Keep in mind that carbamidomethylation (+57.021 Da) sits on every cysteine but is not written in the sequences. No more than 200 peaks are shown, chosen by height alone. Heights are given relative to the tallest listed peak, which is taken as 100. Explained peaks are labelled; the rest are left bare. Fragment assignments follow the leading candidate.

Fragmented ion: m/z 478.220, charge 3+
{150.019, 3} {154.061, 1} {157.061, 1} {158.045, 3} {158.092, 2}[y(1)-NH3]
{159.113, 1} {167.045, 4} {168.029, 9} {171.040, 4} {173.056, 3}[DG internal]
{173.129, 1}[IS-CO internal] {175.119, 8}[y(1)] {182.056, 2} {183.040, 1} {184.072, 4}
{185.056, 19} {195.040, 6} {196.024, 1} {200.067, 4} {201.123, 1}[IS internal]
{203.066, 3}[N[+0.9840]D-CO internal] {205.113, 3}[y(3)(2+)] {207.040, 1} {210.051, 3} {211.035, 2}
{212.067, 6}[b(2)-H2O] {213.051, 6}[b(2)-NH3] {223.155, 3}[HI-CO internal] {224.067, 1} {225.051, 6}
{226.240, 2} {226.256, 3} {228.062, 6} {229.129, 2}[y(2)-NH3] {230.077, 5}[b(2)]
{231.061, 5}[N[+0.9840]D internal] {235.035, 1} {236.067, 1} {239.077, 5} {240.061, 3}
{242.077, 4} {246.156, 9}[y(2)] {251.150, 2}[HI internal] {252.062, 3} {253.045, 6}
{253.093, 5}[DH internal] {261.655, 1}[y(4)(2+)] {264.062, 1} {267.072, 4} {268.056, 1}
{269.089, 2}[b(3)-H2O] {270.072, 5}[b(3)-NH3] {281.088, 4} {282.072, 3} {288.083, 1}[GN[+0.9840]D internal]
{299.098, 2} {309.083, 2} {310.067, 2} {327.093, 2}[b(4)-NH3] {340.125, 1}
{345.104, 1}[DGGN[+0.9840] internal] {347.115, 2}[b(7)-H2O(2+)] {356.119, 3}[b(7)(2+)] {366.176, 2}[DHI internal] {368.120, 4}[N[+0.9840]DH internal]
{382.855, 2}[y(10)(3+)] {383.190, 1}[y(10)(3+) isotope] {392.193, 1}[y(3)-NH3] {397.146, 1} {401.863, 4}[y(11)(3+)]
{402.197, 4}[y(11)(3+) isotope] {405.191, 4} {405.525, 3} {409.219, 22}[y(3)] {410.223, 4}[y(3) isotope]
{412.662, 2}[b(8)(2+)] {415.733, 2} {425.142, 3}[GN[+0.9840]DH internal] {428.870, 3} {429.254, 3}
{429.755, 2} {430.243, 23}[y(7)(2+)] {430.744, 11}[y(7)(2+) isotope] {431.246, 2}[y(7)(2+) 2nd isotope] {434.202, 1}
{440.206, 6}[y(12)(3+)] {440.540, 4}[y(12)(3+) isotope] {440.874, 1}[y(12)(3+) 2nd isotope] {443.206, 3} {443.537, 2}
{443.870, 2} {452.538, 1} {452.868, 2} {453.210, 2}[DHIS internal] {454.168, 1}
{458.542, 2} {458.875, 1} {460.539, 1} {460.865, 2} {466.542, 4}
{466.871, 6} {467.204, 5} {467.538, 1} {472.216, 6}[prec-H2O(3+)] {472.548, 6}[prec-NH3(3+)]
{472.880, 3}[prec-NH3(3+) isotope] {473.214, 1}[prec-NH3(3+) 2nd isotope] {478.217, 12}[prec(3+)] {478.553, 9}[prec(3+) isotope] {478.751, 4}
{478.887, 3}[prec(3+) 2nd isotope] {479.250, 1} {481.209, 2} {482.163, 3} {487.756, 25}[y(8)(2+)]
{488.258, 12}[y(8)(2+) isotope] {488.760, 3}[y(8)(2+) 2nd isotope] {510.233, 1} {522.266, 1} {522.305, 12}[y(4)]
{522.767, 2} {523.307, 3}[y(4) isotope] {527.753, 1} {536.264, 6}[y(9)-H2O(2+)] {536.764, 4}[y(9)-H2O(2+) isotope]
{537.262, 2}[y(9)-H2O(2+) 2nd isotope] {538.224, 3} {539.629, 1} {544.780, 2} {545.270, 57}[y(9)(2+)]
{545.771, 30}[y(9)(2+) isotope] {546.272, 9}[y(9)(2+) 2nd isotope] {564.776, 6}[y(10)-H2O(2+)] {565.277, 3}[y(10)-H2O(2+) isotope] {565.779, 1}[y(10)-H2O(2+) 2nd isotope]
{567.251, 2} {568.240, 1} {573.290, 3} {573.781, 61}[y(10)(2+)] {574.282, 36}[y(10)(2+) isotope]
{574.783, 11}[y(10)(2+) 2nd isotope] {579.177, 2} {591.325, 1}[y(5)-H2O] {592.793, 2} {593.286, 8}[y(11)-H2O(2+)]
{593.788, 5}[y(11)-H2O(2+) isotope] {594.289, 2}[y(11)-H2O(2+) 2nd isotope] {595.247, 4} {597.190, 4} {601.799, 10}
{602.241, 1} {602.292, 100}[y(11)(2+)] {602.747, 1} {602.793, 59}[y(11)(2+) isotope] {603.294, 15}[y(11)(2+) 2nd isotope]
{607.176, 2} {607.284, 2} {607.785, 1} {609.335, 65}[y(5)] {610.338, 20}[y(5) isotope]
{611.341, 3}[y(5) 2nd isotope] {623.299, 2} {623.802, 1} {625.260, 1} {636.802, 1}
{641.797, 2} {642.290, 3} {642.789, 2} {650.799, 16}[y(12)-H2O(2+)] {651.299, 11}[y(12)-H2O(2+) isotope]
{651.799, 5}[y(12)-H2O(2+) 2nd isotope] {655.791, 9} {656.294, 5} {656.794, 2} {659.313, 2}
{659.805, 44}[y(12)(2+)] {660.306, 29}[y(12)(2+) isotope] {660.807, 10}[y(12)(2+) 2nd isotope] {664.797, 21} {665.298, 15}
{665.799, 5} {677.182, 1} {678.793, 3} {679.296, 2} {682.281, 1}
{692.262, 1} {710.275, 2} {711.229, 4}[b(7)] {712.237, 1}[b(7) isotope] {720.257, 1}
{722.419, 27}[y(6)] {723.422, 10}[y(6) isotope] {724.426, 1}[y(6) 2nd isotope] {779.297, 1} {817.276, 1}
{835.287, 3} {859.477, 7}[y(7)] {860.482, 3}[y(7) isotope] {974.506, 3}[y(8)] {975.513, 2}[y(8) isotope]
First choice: NDGGN[+0.9840]DHISLYAR
ID confidence: 0.99
Modifications: deamidation on N5 | Molecular formula: C59H89N19O23 | Monoisotopic mass: 1431.6379 Da | Intensity explained: 75% | Measured neutral mass: 1431.638 Da

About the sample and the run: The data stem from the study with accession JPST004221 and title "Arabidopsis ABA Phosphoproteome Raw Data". Sampled organism(s): Arabidopsis thaliana. The proteins had been digested by trypsin. Fragmentation: HCD; instrument: Q Exactive.